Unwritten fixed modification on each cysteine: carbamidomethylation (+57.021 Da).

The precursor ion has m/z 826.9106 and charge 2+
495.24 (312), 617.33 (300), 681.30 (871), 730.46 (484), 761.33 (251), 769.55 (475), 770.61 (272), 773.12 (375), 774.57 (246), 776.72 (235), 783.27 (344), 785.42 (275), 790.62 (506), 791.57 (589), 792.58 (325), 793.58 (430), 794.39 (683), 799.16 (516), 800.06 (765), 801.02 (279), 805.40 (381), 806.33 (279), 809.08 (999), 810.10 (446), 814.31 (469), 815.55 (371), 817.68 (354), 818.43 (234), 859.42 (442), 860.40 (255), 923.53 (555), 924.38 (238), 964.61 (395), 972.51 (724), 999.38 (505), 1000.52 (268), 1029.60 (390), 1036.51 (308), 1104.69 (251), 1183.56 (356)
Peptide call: [Gln->pyro-Glu]-QVSTAFLELGEGYQK, probability 99%
Chemical formula: C75H113N17O25 | Share of listed intensity explained: 37% | Bond coverage: 7 of 14 | Observed mass: 1651.807 Da
Peak labels: y4 = 495.24 | b6 = 617.33 | y6 = 681.30 | b7 = 730.46 | y7 = 794.39 | p-H2O++ = 817.68 | b8 = 859.42 | b8 13C = 860.40 | y8 = 923.53 | y8 13C = 924.38 | b9 = 972.51 | b10 = 1029.60 | y9 = 1036.51 | y10 = 1183.56

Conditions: enzyme=trypsin. The technique used to fragment the peptides was CID. MS2 resolution: low (0.5 m/z tolerance).